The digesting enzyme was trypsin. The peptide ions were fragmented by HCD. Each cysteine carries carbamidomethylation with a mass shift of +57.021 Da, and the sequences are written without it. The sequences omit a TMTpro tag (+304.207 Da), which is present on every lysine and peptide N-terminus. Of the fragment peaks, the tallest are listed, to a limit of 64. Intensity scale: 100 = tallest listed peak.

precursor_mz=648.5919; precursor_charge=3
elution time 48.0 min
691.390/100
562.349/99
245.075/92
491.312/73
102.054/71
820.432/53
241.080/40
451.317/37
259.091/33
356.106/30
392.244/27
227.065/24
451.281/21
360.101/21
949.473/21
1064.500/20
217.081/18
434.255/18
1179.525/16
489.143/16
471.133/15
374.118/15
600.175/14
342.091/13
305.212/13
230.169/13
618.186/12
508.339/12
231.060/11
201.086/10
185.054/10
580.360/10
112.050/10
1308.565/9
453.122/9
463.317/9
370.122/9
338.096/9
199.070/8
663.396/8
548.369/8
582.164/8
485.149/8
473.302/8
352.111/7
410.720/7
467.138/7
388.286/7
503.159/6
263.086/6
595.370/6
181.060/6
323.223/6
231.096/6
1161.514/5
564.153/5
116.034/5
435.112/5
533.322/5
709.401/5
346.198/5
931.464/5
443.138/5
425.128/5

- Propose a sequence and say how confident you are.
  SVAEEEDDEEEDED (very high)

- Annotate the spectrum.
  263.086  y2+
392.244  b1+
491.312  b2+
562.349  b3+
691.390  b4+
820.432  b5+
949.473  b6+
1064.500  b7+
1179.525  b8+
1308.565  b9+
116.034  y1-H2O+
245.075  y2-H2O+
360.101  y3-H2O+
489.143  y4-H2O+
618.186  y5-H2O+
473.302  b2-H2O+
931.464  b6-H2O+
1161.514  b8-H2O+
463.317  a2+
663.396  a4+
201.086  int AE
231.060  int DD
231.096  int EE-CO
241.080  int EE-H2O
259.091  int EE
356.106  int EED-H2O
374.118  int EED
503.159  int EEED
102.054  immonium E
305.212  tag ion

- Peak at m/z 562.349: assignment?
  The peak at m/z 562.349 is b3+: the first 3 residues (SVA), charge 1+.